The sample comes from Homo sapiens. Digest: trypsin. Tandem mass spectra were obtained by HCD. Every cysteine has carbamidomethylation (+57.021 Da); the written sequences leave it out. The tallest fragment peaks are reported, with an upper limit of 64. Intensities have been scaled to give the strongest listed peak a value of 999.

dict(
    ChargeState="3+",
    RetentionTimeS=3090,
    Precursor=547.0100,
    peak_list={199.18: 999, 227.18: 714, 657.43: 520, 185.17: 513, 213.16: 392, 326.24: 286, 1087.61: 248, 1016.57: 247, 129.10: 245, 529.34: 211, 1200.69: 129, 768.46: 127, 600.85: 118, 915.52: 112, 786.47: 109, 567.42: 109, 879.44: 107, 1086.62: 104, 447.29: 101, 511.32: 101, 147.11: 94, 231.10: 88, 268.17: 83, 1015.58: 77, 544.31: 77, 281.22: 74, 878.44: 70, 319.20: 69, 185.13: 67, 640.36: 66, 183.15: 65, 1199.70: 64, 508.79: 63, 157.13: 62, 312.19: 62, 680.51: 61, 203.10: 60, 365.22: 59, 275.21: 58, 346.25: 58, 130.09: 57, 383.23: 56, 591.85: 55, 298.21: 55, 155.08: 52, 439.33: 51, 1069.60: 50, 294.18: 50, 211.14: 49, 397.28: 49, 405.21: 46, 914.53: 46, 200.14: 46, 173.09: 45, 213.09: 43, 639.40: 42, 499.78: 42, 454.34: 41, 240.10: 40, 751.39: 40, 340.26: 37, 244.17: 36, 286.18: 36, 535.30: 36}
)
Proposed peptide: LLVILATEQ(deam)PLTAKK - very likely
Modified residues: deamidation on Q9; Monoisotopic mass: 1637.9968 Da; Intensity explained: 82%; Cleavages seen: 12 of 14; Protein's organism: Homo sapiens; Measured neutral mass: 1638.008 Da; Order not fixed by the main ion series: P10-L11
Peak labels:
129.10,y1-H2O+
130.09,y1-NH3+
147.11,y1+
155.08,int AT-H2O
157.13,int LA-CO
173.09,int AT
183.15,int PL-CO
185.13,int LA
185.17,int LV-CO
199.18,a2+
200.14,int AK
203.10,int TE-CO
211.14,int PL
213.09,int TE-H2O
213.16,int LV
227.18,b2+
231.10,int TE
268.17,int LAT-H2O
275.21,y2+
286.18,int LAT
294.18,int PLT-H2O
298.21,int ILA
312.19,int PLT
326.24,b3+
346.25,y3+
383.23,int PLTA
397.28,int VILA
439.33,b4+
447.29,y4+
499.78,y9-H2O++
508.79,y9++
511.32,int PLTAK
535.30,y10-H2O++
544.31,y10++
591.85,y11-H2O++
600.85,y11++
657.43,y6+
768.46,y7-H2O+
786.47,y7+
915.52,y8+
1016.57,y9+
1069.60,y10-H2O+
1087.61,y10+
1200.69,y11+